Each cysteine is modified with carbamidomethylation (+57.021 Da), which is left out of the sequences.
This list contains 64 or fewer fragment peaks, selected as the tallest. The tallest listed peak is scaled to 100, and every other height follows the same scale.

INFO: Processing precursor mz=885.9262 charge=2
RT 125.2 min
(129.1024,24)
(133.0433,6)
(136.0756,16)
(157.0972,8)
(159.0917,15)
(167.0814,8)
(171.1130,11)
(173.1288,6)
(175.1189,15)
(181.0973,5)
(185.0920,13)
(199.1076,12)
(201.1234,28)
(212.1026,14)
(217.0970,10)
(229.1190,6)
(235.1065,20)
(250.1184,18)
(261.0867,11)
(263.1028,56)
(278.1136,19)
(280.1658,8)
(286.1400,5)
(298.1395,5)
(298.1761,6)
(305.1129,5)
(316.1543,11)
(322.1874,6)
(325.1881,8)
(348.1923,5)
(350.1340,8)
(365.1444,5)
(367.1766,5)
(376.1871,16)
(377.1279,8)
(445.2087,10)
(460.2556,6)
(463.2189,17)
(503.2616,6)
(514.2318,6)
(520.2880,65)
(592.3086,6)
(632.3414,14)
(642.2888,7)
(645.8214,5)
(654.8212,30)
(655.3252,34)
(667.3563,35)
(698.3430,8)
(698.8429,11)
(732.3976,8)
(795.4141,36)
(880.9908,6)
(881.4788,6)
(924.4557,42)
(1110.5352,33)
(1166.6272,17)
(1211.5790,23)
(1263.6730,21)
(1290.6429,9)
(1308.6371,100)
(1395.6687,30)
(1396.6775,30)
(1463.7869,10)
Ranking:
1. FDISPTWEQFPTFR (confidence 0.99)
Modified residues: none; Mass error: -2.0 ppm; Intensity explained: 74%; Backbone bonds with an ion: 11 of 13; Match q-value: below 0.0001; Precursor neutral mass: 1769.838 Da; Order taken from the database: F1-D2, P11-T12
Fragment assignments:
157.0972  int SP-CO
159.0917  Imm-W
167.0814  int SP-H2O
171.1130  int PT-CO
173.1288  int IS-CO
175.1189  y1
181.0973  int PT-H2O
185.0920  int SP
199.1076  int PT
201.1234  int IS
229.1190  int DI
235.1065  a2
263.1028  b2
280.1658  int ISP-H2O
286.1400  int SPT
298.1761  int ISP
322.1874  y2
348.1923  a3
376.1871  b3
445.2087  b4-H2O
463.2189  b4
503.2616  y4-NH3
514.2318  int PTWE
520.2880  y4
642.2888  int PTWEQ
645.8214  y10-H2O++
654.8212  y10++
655.3252  y10++ 13C
667.3563  y5
698.3430  y11++
698.8429  y11++ 13C
795.4141  y6
924.4557  y7
1110.5352  y8
1211.5790  y9
1308.6371  y10
1395.6687  y11
1396.6775  y11 13C

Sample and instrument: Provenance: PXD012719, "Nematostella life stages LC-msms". The sample was obtained from Nematostella vectensis. The proteins had been digested by trypsin. Fragment spectra were generated by HCD and measured on Q Exactive.